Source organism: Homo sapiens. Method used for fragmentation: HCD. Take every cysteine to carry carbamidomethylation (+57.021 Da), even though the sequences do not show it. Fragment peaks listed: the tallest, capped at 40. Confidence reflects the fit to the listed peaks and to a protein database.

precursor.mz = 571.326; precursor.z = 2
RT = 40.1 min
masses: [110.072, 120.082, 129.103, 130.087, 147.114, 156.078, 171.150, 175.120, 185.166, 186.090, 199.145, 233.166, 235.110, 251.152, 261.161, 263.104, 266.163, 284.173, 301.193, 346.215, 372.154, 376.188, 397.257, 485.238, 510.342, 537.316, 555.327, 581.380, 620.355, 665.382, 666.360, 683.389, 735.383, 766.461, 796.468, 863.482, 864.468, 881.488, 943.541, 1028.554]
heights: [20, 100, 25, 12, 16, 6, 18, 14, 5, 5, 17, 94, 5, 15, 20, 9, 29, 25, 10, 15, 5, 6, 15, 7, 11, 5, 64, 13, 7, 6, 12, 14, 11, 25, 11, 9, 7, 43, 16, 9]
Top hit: LFDGQALLHK
Probability correct: 99%
Modifications: none
Molecular formula: C53H84N14O14
Theoretical neutral mass: 1140.6291 Da
Share of listed intensity explained: 69%
Bonds covered: 8 of 9
Protein: Retinoid isomerohydrolase (RPE65, Q16518)
Residues the ladder does not order: G4-Q5
Annotated peaks: 110.072 imm H; 120.082 imm F; 129.103 y_1-H2O; 130.087 y_1-NH3; 147.114 y_1; 186.090 internal GQ; 233.166 a_2; 235.110 internal FD-CO; 251.152 internal LH; 261.161 b_2; 263.104 internal FD; 266.163 y_2-H2O; 284.173 y_2; 372.154 internal DGQA; 376.188 b_3; 397.257 y_3; 510.342 y_4; 581.380 y_5; 766.461 y_7; 863.482 y_8-H2O; 864.468 y_8-NH3; 881.488 y_8; 1028.554 y_9